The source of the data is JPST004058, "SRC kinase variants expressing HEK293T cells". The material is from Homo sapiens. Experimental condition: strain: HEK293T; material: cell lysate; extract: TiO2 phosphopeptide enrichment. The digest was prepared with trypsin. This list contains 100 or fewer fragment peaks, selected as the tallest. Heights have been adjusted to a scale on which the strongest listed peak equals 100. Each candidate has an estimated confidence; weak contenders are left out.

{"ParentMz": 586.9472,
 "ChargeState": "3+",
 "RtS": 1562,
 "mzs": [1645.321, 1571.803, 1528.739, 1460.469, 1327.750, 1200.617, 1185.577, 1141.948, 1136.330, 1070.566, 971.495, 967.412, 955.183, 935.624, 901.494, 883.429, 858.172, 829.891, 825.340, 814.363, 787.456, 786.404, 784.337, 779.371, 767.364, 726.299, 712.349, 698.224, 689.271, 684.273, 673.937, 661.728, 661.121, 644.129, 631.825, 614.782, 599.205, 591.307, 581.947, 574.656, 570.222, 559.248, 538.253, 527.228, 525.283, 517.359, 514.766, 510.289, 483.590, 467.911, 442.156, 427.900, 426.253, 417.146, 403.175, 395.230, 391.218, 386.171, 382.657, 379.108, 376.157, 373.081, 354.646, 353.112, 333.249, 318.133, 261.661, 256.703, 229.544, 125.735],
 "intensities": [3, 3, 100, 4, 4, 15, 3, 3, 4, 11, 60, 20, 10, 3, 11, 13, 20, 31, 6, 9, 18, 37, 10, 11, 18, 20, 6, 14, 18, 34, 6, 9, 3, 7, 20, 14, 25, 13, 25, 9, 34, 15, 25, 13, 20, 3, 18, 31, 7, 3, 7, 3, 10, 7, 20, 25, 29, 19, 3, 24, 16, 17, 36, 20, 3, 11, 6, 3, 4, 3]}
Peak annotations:
* 786.404 = y6
* 971.495 = y8
* 1070.566 = y9
* 1528.739 = y13
* 318.133 = b3
* 689.271 = b6
* 883.429 = y7-NH3
* 591.307 = y10-H2O²⁺
* 712.349 = y12-H2O²⁺
* 527.228 = internal-PEHY
First choice: TESNQEVANPEHYIK, fairly confident, 90%
Mods: none
Theoretical neutral mass: 1757.8220 Da
Error: -1.3 ppm
Cleavages seen: 5 of 14
Protein's organism: Homo sapiens
Measured neutral mass: 1757.820 Da